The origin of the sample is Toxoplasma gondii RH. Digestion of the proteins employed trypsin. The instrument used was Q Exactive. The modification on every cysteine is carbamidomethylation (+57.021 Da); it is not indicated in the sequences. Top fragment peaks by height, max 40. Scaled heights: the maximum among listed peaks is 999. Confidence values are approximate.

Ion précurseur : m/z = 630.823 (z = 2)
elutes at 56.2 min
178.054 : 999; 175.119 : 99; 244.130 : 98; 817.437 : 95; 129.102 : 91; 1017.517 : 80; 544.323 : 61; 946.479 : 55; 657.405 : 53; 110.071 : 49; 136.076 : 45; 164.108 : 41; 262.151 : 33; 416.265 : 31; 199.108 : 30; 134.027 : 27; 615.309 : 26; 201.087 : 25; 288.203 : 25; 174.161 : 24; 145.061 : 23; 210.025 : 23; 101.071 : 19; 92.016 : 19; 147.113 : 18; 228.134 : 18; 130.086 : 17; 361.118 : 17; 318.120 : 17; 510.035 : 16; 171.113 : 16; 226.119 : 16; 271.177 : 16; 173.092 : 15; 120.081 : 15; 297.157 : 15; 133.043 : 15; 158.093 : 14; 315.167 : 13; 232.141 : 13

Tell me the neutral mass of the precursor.
Using (m/z − 1.00728) × 2, the mass is 1259.631 Da.

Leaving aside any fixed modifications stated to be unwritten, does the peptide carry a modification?
No, there is none to report.

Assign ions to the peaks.
175.12 y_1, 244.13 b_3, 817.44 y_6, 1017.52 y_8, 544.32 y_4, 946.48 y_7, 657.41 y_5, 416.27 y_3, 288.20 y_2, 145.06 b_2, 101.07 Imm-Q, 228.13 internal-GVA, 361.12 internal-AEC, 226.12 b_3-H2O, 271.18 y_2-NH3, 297.16 b_4-H2O, 133.04 Imm-C(cam), 158.09 y_1-NH3, 315.17 b_4

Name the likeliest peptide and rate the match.
SGVAECLQQLR, probability 99%